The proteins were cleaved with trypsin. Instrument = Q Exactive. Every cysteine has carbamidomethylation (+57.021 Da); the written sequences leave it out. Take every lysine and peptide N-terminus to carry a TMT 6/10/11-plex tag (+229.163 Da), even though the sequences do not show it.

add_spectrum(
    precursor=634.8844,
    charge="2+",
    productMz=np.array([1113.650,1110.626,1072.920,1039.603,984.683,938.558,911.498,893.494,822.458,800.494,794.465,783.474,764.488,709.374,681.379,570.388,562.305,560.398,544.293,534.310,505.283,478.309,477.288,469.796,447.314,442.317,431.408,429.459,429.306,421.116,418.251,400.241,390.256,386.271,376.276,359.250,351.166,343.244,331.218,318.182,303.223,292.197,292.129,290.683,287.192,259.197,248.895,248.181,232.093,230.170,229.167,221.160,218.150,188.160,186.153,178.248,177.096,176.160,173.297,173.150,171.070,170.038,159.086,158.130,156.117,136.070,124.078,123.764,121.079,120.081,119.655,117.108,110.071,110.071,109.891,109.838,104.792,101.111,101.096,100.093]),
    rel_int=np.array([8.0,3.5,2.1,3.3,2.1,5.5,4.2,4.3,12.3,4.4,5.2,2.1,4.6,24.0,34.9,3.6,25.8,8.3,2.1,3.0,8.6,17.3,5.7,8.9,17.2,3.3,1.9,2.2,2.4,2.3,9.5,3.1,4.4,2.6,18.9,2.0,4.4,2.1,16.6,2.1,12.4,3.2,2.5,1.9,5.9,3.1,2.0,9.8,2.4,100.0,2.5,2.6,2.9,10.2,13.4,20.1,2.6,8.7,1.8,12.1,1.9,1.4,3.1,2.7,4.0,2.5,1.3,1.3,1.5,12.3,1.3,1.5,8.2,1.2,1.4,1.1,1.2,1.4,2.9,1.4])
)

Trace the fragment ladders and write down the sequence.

The precursor, m/z 634.8844 with charge state 2+, has neutral mass 1267.754 Da.

For the y series, read from the C-terminus and start from water plus a proton (19.018):
y1 376.276: +357.258 = K(+229.16)
y2 447.314: +71.038 = A
y3 560.398: +113.084 = L/I
y5 764.488: +204.090 = a mass that would fit F + G
y7 938.558: +174.070 = perhaps S + S
Intact peptide (MH+) less the final y ion: 330.20 = T with the terminal +229.16

b ions in order from the N-terminus, measured from a proton (1.007):
b1 331.218: +330.211 = T with the terminal +229.16
b2 418.251: +87.033 = S
b3 505.283: +87.032 = S
b4 562.305: +57.022 = G
b5 709.374: +147.069 = F
b6 822.458: +113.084 = L/I
b7 893.494: +71.036 = A
What is left from the last b ion to MH+ less water: 357.26 = K(+229.16)

The match is TSSGFLAK (calculated mass 1267.754 Da). The mass differences alone cannot distinguish L from I.

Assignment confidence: near certain, 99%
Ion assignments: 376.276 [y1] | 447.314 [y2] | 560.398 [y3] | 764.488 [y5] | 938.558 [y7] | 331.218 [b1] | 418.251 [b2] | 505.283 [b3] | 562.305 [b4] | 709.374 [b5] | 822.458 [b6] | 893.494 [b7] | 359.250 [y1-NH3] | 429.306 [y2-H2O] | 400.241 [b2-H2O] | 544.293 [b4-H2O] | 303.223 [a1] | 390.256 [a2] | 477.288 [a3] | 534.310 [a4] | 681.379 [a5] | 794.465 [a6] | 232.093 [internal SSG] | 292.129 [internal SGF] | 318.182 [internal GFL] | 120.081 [imm(F)] | 230.170 [whole tag]